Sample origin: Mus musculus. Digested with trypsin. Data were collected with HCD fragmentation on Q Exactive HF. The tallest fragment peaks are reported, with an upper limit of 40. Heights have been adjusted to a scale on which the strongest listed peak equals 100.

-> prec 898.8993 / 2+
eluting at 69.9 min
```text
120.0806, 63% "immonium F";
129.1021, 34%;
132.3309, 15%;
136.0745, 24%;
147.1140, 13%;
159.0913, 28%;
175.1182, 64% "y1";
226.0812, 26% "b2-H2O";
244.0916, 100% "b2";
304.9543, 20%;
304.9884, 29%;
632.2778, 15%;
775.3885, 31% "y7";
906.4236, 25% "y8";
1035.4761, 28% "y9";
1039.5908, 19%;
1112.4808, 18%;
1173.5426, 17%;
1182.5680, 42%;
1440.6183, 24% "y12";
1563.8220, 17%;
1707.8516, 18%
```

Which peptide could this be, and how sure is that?
ENIEEFEMGTEEAIR
Assignment confidence: 99%
Could also be: n/a

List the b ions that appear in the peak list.
b2.

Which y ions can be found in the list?
y1, y7, y8, y9 and y12.

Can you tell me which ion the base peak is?
At m/z 244.0916: b2, corresponding to the first 2 residues (EN), charge 1+.

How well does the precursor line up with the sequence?
Computed m/z 898.9040, giving -5.2 ppm error.